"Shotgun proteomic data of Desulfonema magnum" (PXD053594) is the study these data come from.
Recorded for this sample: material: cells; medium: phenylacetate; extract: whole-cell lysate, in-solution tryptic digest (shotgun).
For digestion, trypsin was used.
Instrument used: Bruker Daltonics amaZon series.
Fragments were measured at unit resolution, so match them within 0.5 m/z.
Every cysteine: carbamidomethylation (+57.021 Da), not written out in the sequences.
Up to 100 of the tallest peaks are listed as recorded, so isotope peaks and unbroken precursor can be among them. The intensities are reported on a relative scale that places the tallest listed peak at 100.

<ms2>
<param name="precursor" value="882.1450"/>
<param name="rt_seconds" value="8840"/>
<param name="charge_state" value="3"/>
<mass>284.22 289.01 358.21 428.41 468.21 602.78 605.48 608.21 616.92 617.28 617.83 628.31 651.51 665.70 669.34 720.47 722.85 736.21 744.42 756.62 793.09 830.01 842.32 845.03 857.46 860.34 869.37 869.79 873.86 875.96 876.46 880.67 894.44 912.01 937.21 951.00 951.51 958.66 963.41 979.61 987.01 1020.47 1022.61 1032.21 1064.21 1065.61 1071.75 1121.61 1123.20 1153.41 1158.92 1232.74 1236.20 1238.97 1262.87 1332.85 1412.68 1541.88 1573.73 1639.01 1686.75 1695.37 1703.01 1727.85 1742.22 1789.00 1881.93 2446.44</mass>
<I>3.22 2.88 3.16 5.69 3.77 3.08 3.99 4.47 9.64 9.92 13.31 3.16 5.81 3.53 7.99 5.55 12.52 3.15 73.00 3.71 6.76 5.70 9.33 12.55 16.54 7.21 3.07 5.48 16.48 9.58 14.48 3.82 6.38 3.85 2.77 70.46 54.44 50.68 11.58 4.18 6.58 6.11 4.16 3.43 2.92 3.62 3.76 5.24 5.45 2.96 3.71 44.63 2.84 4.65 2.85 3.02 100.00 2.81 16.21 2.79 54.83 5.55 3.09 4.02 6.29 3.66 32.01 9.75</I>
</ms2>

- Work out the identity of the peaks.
  1412.68 y12; 744.42 y6; 951.00 b17++; 1686.75 b15; 958.66 y8; 1232.74 b11; 857.46 y7; 1573.73 b14; 876.46 prec-H2O+++; 722.85 b13++; 963.41 y17++; 617.28 b11++; 894.44 b16++; 720.47 b6; 1121.61 b20++; 605.48 b5; 756.62 y13++

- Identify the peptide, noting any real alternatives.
  #1 AKEYIDKGDLVPDEITIPMILDR, firm, 99%